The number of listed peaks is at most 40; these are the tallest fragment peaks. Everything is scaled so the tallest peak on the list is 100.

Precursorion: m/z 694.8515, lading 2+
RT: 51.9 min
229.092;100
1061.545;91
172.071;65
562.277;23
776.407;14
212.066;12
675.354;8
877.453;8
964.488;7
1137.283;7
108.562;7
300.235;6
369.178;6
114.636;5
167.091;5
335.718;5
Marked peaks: 562.28 y5+, 675.35 y6+, 776.41 y7+, 877.45 y8+, 964.49 y9+, 1061.55 y10+, 172.07 b2+, 229.09 b3+, 212.07 b3-NH3+
Suggested sequence: NGGVPSTTIGVC[Carbamidomethyl]AR
Est. probability: 99%
Other candidates: nothing close
Modifications: carbamidomethylation on C12
Mass error: +0.5 ppm
Cleavages seen: 8 of 13
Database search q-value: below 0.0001
Protein's organism: Streptococcus pneumoniae
Order not shown by the fragments: N1-G2, G10-R14

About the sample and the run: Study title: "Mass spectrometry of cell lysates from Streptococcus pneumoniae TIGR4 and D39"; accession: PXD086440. The study covers Streptococcus pneumoniae TIGR4 and Streptococcus pneumoniae D39. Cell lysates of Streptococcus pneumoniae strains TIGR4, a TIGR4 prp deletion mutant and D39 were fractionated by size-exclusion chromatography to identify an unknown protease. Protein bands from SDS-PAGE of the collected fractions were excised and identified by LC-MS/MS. Cleavage enzyme: trypsin. The instrument in this experiment was Q Exactive HF.